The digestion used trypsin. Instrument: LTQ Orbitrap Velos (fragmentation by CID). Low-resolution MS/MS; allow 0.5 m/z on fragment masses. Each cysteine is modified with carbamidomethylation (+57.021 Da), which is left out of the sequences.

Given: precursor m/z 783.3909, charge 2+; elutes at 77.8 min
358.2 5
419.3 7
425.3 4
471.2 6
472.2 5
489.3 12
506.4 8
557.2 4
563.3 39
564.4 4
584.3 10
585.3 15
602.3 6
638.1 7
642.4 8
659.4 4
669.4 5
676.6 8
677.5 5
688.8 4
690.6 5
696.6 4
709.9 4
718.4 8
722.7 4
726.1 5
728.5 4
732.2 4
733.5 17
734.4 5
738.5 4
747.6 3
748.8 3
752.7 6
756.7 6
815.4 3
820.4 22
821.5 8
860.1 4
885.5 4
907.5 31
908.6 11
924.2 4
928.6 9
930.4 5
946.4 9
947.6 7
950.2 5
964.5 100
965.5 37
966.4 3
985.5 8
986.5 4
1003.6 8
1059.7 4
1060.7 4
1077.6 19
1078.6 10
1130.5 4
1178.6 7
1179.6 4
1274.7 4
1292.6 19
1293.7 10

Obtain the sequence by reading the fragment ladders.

Precursor: m/z 783.3909; charge: 2+; neutral mass: 1564.767 Da.

y ladder from the C-terminus, baseline water + proton = 19.018:
y(n) 419.3: +400.3 = a gap, not read here
y(n) 506.4: +87.1 = S
y(n) 563.3: +56.9 = G
y(n) 676.6: +113.3 = L/I
y(n) 733.5: +56.9 = G
y(n) 820.4: +86.9 = S
y(n) 907.5: +87.1 = S
y(n) 964.5: +57.0 = G
y(n) 1077.6: +113.1 = L/I
y(n) 1178.6: +101.0 = T
y(n) 1292.6: +114.0 = N
Intact peptide (MH+) less the final y ion: 273.2 = tentatively C(+57.02) + L/I, or S + W, order unknown

b ions: N-terminus first, starting mass one proton (1.007):
b(n) 489.3: +488.3 = a gap, not read here
b(n) 602.3: +113.0 = L/I
b(n) 1003.6: +401.3 = a gap, not read here

Combined: [gap 273.2]NTLGSSGLGS[gap 400.3]. These steps give only the mass of each gap. Leu and Ile weigh the same, so both are written L.

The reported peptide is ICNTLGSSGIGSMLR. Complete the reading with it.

IC[+57.0215] accounts for the 273.2 gap (calc. 273.115).
MLR accounts for the 400.3 gap (calc. 400.226).
Whole peptide: calculated 1564.770 Da, measured 1564.767.

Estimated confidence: confident
Peak identities: y3 at 419.3; y4 at 506.4; y5 at 563.3; y6 at 676.6; y7 at 733.5; y8 at 820.4; y9 at 907.5; y10 at 964.5; y11 at 1077.6; y12 at 1178.6; y13 at 1292.6; b4 at 489.3; b5 at 602.3; b10 at 1003.6; y10-H2O at 946.4; y11-H2O at 1059.7; y13-H2O at 1274.7; b4-H2O at 471.2; b5-H2O at 584.3; b5-NH3 at 585.3; b6-NH3 at 642.4; b7-H2O at 728.5; b8-H2O at 815.4; b10-H2O at 985.5; b12-NH3 at 1130.5; y5+i at 564.4; y7+i at 734.4; y8+i at 821.5; y9+i at 908.6; y10+i at 965.5; y11+i at 1078.6; y12+i at 1179.6; y13+i at 1293.7